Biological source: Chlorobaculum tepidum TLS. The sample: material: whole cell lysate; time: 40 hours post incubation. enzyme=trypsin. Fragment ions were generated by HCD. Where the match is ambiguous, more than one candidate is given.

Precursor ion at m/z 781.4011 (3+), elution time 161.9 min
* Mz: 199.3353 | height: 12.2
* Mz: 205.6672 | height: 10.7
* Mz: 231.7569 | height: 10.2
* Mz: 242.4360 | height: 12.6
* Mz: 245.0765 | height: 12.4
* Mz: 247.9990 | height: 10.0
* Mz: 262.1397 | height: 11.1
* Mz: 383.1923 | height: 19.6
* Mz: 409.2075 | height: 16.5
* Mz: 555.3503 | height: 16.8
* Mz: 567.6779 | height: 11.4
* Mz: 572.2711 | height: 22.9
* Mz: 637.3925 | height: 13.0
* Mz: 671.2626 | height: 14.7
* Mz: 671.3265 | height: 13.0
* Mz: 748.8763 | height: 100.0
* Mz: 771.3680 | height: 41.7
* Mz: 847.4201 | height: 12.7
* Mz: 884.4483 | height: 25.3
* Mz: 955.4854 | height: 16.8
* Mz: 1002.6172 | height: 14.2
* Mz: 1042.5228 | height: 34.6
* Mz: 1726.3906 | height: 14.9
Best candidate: AIKLEPGLDEAYSALGAAYFDK (fairly confident)
Modified residues: none; Formula: C108H164N24O34; Calculated monoisotopic mass: 2341.1842 Da; Mass error: -1.2 ppm; Cleavages seen: 8 of 21; Organism: Chlorobaculum tepidum; Order not shown by the fragments: A1-E5, P6-Y12, G16-A18, D21-K22
Fragment ions:
* Mz: 199.3353 | height: 12.2 | label: n/a
* Mz: 205.6672 | height: 10.7 | label: n/a
* Mz: 231.7569 | height: 10.2 | label: n/a
* Mz: 242.4360 | height: 12.6 | label: n/a
* Mz: 245.0765 | height: 12.4 | label: n/a
* Mz: 247.9990 | height: 10.0 | label: n/a
* Mz: 262.1397 | height: 11.1 | label: y2
* Mz: 383.1923 | height: 19.6 | label: int PGLD
* Mz: 409.2075 | height: 16.5 | label: y3
* Mz: 555.3503 | height: 16.8 | label: b5
* Mz: 567.6779 | height: 11.4 | label: n/a
* Mz: 572.2711 | height: 22.9 | label: y4
* Mz: 637.3925 | height: 13.0 | label: n/a
* Mz: 671.2626 | height: 14.7 | label: n/a
* Mz: 671.3265 | height: 13.0 | label: n/a
* Mz: 748.8763 | height: 100.0 | label: n/a
* Mz: 771.3680 | height: 41.7 | label: y7
* Mz: 847.4201 | height: 12.7 | label: n/a
* Mz: 884.4483 | height: 25.3 | label: y8
* Mz: 955.4854 | height: 16.8 | label: y9
* Mz: 1002.6172 | height: 14.2 | label: n/a
* Mz: 1042.5228 | height: 34.6 | label: y10
* Mz: 1726.3906 | height: 14.9 | label: n/a